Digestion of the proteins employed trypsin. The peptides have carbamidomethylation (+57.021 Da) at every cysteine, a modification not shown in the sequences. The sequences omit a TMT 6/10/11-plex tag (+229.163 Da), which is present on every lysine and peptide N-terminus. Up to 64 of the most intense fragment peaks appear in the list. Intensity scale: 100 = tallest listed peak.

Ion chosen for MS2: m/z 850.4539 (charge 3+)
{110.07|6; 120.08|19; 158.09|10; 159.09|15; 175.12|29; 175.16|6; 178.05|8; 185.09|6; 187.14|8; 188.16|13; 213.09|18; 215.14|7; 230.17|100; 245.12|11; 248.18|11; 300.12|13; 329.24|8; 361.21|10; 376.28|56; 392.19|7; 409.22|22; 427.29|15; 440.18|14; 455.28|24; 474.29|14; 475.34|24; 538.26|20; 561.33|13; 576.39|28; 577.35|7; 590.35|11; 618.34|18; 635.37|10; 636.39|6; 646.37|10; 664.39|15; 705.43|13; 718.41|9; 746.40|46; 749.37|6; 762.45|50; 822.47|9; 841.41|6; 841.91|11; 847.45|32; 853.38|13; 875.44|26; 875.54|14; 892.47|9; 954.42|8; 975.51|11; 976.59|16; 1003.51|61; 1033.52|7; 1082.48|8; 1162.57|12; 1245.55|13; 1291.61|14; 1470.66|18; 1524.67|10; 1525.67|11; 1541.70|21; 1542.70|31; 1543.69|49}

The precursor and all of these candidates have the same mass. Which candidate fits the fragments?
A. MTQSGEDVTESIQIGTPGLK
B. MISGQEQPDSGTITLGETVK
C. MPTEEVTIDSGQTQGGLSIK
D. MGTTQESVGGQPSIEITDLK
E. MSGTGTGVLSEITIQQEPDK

B; MISGQEQPDSGTITLGETVK. Ion types: b and y; matched: 2 for A, 14 for B, 3 for C, 3 for D and 2 for E.

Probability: 0.99
Peak labels: 376.28 y1 | 475.34 y2 | 576.39 y3 | 705.43 y4 | 762.45 y5 | 875.54 y6 | 976.59 y7 | 361.21 b1 | 474.29 b2 | 561.33 b3 | 618.34 b4 | 746.40 b5 | 875.44 b6 | 1003.51 b7 | 590.35 a4 | 718.41 a5 | 975.51 a7 | 300.12 internal-PDS | 230.17 cleaved tag
Probable co-eluting peptide: PQYQTWEEFSR, charge 2, m/z 850.42; its peaks: 175.12 y1 | 409.22 y3 | 455.28 b2 | 538.26 y4 | 847.45 b5 | 853.38 y6 | 954.42 y7 | 1082.48 y8 | 1162.57 b7 | 1245.55 y9 | 1291.61 b8